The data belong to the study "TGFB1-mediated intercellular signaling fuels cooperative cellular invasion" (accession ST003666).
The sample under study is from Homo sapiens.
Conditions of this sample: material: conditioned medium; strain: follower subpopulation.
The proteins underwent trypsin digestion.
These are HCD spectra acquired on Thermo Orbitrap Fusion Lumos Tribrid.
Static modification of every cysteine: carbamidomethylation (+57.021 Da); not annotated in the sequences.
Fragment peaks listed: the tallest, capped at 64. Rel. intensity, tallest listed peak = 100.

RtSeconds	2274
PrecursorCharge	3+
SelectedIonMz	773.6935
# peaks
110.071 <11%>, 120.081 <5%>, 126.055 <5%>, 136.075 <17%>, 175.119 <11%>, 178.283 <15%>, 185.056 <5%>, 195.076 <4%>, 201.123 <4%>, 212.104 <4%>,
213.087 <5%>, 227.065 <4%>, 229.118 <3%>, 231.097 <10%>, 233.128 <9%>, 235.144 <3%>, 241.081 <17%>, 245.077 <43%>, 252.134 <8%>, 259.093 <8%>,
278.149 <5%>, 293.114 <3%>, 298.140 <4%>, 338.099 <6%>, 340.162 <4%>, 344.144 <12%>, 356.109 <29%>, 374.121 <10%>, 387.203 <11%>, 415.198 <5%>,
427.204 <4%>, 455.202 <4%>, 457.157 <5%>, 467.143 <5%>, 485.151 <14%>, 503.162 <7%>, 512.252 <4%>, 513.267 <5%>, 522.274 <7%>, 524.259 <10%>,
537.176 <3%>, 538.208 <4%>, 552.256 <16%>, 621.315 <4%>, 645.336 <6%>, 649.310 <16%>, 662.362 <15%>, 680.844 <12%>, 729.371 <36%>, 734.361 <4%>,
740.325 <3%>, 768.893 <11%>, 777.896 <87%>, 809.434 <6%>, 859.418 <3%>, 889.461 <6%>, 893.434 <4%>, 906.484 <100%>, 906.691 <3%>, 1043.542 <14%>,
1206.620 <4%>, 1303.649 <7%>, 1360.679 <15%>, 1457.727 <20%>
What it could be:
1) EEDEVYPPGPYHPFPNYIR - almost certain, 99%
Molecular formula: C109H147N25O32
Calculated mass: 2318.0644 Da
Precursor mass error: -2.5 ppm
Matched intensity: 80%
Cleavages seen: 13 of 18
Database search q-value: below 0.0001
Taxon: Homo sapiens
Peak assignments: [(906.484, "y7"), (777.896, "y13++"), (245.077, "ED internal"), (729.371, "y12++"), (356.109, "b3-H2O"), (1457.727, "y12"), (241.081, "b2-H2O"), (136.075, "Y immonium"), (649.310, "PPGPYH internal"), (552.256, "PGPYH internal"), (1360.679, "y11"), (662.362, "y5"), (485.151, "b4-H2O"), (1043.542, "y8"), (344.144, "DEV internal"), (680.844, "y11++"), (175.119, "y1"), (110.071, "H immonium"), (374.121, "b3"), (231.097, "a2"), (259.093, "b2"), (252.134, "PPG internal"), (503.162, "b4"), (1303.649, "y10"), (522.274, "y8++"), (645.336, "y5-NH3"), (809.434, "y6"), (889.461, "y7-NH3"), (415.198, "YPPG internal"), (120.081, "F immonium"), (455.202, "GPYH internal"), (227.065, "ED-H2O internal"), (212.104, "PN internal"), (512.252, "PPGPY internal"), (201.123, "EV-CO internal"), (859.418, "y14++"), (229.118, "EV internal")]